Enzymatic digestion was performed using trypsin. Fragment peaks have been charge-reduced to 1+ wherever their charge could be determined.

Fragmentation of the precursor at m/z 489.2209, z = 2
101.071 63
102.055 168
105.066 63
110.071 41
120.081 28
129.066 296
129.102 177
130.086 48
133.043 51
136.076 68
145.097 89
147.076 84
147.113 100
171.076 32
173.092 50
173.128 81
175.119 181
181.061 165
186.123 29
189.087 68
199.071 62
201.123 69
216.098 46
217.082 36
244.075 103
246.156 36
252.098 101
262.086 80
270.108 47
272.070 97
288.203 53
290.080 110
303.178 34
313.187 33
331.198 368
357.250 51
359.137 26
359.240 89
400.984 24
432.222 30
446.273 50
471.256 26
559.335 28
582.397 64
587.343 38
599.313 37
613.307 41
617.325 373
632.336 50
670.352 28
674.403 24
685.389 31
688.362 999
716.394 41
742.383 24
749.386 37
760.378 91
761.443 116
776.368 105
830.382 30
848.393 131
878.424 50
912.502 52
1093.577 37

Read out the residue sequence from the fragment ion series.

Given a precursor m/z of 489.2209 and a charge of 2+, the neutral mass equals 976.427 Da.

From the C-terminus, the y series, with water plus one proton (19.018) as its origin:
y1 175.119: +156.101 = R
y2 288.203: +113.084 = L/I
y3 359.240: +71.037 = A
y5 617.325: +258.085 = tentatively E + E
y6 688.362: +71.037 = A
y7 848.393: +160.031 = C(+57.02)
MH+ - last y ion: 129.04 = tentatively E

Combined: [gap 129.04]C[Carbamidomethyl]A[gap 258.085]ALR. These steps give only the mass of each gap. Each L may be isoleucine.

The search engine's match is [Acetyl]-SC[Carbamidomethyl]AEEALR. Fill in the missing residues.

[Acetyl]-S weighs 129.043, for the gap of 129.04.
EE weighs 258.085, for the gap of 258.085.
Total: 976.428 Da calculated, 976.427 Da from the precursor.

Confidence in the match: 85%
Explained peaks: 102.055 is a1, 133.043 is immonium C(cam), 175.119 is y1, 262.086 is a2, 272.070 is b2-H2O, 288.203 is y2, 290.080 is b2, 359.240 is y3, 471.256 is y4-NH3, 599.313 is y5-H2O, 617.325 is y5, 670.352 is y6-H2O, 688.362 is y6, 830.382 is y7-H2O, 848.393 is y7